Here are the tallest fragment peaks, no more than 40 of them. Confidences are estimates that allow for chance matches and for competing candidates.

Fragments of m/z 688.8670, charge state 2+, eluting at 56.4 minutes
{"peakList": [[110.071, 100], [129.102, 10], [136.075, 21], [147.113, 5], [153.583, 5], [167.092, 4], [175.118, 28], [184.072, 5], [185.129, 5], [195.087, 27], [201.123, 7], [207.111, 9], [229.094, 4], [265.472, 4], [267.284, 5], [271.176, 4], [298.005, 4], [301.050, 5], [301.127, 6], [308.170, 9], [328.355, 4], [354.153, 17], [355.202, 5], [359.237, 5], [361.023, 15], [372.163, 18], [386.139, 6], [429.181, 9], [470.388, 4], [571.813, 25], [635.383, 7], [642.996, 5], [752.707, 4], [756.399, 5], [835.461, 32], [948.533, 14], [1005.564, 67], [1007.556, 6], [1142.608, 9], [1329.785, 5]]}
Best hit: AYHGIAELYAIR
Confidence in the match: secure, 99%
Alternatives: none in contention
PTMs: none | Elemental formula: C64H97N17O17 | Theoretical neutral mass: 1375.7248 Da | Mass error: -3.9 ppm | Intensity explained: 79% | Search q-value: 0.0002 | Source protein: Uncharacterized protein (NITMOv2_4861, A0A0K2GK44) | Measured neutral mass: 1375.719 Da | Residues the ladder does not order: A1-Y2, A6-E7, L8-Y9, A10-I11
Fragment ions: 175.118 = y(1), 359.237 = y(3), 635.383 = y(5), 835.461 = y(7), 948.533 = y(8), 1005.564 = y(9), 1142.608 = y(10), 571.813 = y(10)²⁺, 372.163 = b(3), 429.181 = b(4), 271.176 = y(2)-NH3, 354.153 = b(3)-H2O, 207.111 = a(2), 167.092 = internal HG-CO, 185.129 = internal IA, 195.087 = internal HG, 301.127 = internal YH, 308.170 = internal HGI, 110.071 = imm. H, 136.075 = imm. Y

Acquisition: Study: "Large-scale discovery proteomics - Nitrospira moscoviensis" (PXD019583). Derived from Nitrospira moscoviensis. Conditions of this sample: run type: fraction series; strain: M-1; genome: NZ_CP011801.1; material: cells; medium: NOB mineral salts medium with nitrite; setting: membrane bioreactor, steady state; extract: soluble protein fraction, high pH reversed-phase fractionated; fraction: high pH fraction 5. Enzyme used for proteolysis: trypsin. Instrument = Q Exactive.